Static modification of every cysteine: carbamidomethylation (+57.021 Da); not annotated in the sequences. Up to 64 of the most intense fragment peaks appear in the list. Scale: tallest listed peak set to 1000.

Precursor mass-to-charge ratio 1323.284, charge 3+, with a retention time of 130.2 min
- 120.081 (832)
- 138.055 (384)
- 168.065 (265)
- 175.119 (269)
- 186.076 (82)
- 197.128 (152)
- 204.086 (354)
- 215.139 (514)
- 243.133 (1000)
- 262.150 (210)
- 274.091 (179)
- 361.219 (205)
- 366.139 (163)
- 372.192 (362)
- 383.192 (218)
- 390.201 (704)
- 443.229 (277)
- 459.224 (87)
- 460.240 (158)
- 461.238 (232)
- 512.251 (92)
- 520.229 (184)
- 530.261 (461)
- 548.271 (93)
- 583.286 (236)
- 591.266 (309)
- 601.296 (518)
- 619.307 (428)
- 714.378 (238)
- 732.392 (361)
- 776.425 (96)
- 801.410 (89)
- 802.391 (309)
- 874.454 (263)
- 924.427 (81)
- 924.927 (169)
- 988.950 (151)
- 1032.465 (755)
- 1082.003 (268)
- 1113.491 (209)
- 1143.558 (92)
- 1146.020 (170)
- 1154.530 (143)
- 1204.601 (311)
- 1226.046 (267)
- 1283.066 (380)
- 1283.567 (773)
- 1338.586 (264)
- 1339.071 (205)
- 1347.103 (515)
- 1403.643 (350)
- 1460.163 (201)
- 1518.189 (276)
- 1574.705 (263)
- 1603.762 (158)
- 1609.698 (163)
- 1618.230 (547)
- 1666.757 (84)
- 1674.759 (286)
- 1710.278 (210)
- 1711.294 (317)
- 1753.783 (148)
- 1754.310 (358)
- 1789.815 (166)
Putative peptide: ELFASALSNDLLQNCQVSEEDGRGEPAMESSQIVSR at M+1
Conf.: good
Theoretical neutral mass: 3965.8371 Da | Intensity explained: 70% | Backbone bonds with an ion: 22 of 35 | Taxon: Homo sapiens
Fragment assignments: b2 243.13 | immonium F 120.08 | y23^2+ isotope 1283.57 | y19^2+ 1032.47 | b3 390.20 | y29^2+ 1618.23 | b6-18 601.30 | y24^2+ 1347.10 | a2 215.14 | b5-18 530.26 | b6 619.31 | y23^2+ 1283.07 | b3-18 372.19 | b7 732.39 | y25^2+ 1403.64 | y11 1204.60 | y15^2+ 802.39 | y30^2+ 1674.76 | b4-18 443.23 | y1 175.12 | y20^2+ 1082.00 | y22^2+ 1226.05 | y24-17^2+ 1338.59 | y28^2+ 1574.71 | b7-18 714.38 | b4 461.24 | y2 262.15 | y31^2+ 1710.28 | y3 361.22 | y21^2+ 1146.02 | y17^2+ isotope 924.93 | y18^2+ 988.95 | y7 776.43 | b5 548.27 | b11-18 1143.56 | b8-18 801.41 | y17^2+ 924.43

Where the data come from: The sample derives from Homo sapiens. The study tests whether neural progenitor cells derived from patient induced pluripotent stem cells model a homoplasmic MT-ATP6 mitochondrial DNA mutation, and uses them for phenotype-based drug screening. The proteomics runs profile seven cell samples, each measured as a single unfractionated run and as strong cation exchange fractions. Conditions of this sample: method: strong cation exchange fractionation; extract: strong cation exchange peptide fraction; fraction: SCX fraction 4. Protein digestion was performed with trypsin. Fragmentation | HCD.